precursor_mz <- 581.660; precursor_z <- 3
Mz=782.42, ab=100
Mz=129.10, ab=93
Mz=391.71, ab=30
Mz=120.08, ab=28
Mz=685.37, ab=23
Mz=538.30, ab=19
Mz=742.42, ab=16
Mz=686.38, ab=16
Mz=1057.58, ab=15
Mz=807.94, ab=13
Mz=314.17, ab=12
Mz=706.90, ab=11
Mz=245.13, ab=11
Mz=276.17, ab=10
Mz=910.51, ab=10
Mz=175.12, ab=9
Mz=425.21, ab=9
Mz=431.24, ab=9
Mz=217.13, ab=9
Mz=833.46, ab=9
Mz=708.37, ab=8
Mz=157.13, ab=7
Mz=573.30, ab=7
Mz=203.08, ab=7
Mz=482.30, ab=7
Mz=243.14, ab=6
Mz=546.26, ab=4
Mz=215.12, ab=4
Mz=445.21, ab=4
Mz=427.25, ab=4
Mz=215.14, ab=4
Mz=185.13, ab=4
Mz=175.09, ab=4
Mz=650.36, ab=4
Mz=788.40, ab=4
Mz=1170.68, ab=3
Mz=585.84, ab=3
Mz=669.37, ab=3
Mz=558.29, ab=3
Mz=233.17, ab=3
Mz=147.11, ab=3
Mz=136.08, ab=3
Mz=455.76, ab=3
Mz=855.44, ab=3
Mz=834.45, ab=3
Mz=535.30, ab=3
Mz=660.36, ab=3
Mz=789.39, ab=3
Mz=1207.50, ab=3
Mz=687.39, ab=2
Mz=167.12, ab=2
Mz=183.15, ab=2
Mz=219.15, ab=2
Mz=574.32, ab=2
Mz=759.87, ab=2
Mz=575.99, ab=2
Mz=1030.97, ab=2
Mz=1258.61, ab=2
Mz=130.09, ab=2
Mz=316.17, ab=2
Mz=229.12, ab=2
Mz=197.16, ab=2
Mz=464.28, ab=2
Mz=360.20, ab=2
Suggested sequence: KMALELFKPFIYSR
Assignment confidence: confident
PTMs: none
Chemical formula: C84H131N19O19S
Matched intensity: 66%
Bonds covered: 12 of 13
Protein: DNA-directed RNA polymerase subunit beta' (rpoC, A1B017)
Position in protein: 374-387
Taxon: Paracoccus denitrificans
Order not shown by the fragments: Y12-S13
Annotation:
- y6, 782.42
- y6++, 391.71
- F immonium, 120.08
- y5, 685.37
- y4, 538.30
- y12++, 742.42
- y8, 1057.58
- y13++, 807.94
- int(ALE), 314.17
- y11++, 706.90
- int(PF), 245.13
- int(FK), 276.17
- y7, 910.51
- y1, 175.12
- y3, 425.21
- int(PF-CO), 217.13
- b7, 833.46
- int(AL-CO), 157.13
- b5, 573.30
- int(MA), 203.08
- int(LE), 243.14
- int(MALE), 445.21
- int(ALEL), 427.25
- int(LE-CO), 215.14
- int(AL), 185.13
- int(MA-CO), 175.09
- y10++, 650.36
- y9++, 585.84
- Y immonium, 136.08
- y7++, 455.76
- precursor-NH3+++, 575.99
- int(MAL), 316.17

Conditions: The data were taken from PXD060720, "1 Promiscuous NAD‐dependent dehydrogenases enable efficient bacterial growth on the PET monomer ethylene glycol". Taxon: Paracoccus denitrificans SD1. Experimental condition: material: cells. The proteins were cleaved with trypsin. Instrument: Orbitrap Exploris 480 (fragmentation by HCD).